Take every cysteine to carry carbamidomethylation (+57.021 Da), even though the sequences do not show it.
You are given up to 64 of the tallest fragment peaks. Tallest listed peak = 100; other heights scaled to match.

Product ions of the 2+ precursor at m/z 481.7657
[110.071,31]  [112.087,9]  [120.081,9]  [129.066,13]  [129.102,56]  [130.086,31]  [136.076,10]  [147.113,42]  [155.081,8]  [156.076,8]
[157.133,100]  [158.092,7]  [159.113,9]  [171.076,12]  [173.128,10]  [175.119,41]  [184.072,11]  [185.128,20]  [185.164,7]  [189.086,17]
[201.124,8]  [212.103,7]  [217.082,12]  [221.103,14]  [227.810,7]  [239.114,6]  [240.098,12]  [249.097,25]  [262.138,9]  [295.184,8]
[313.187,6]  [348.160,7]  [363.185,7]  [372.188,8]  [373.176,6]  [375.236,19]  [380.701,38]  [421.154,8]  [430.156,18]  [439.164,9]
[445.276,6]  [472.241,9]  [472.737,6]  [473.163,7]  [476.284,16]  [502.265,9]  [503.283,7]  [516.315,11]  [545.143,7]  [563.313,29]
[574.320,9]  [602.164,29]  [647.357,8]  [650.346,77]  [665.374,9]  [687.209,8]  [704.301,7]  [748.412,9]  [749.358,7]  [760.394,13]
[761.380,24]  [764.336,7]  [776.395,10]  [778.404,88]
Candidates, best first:
- AIQSSTSIR, 0.99
Molecular formula: C39H71N13O15; Error: -2.5 ppm; Cleavages seen: 6 of 8; Protein: Cullin-4A (Cul4a, Q3TCH7); Location: 72-80; Species: Mus musculus; Order not shown by the fragments: A1-I2, S7-I8
Identified fragments:
| m/z | ion |
|---|---|
| 157.133 | a(2) |
| 778.404 | y(7) |
| 650.346 | y(6) |
| 175.119 | y(1) |
| 380.701 | y(7)-18^2 |
| 563.313 | y(5) |
| 761.380 | y(7)-17 |
| 185.128 | b(2) |
| 375.236 | y(3) |
| 189.086 | internal-ST |
| 476.284 | y(4) |
| 760.394 | y(7)-18 |
| 171.076 | internal-ST-18 |
| 173.128 | internal-SI-28 |
| 112.087 | R-17 immonium |
| 201.124 | internal-SI |
| 158.092 | y(1)-17 |
| 313.187 | b(3) |

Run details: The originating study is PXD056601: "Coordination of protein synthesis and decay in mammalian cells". Species of origin: Mus musculus. For digestion, trypsin was used. Fragment spectra were generated by HCD and measured on Orbitrap Exploris 480.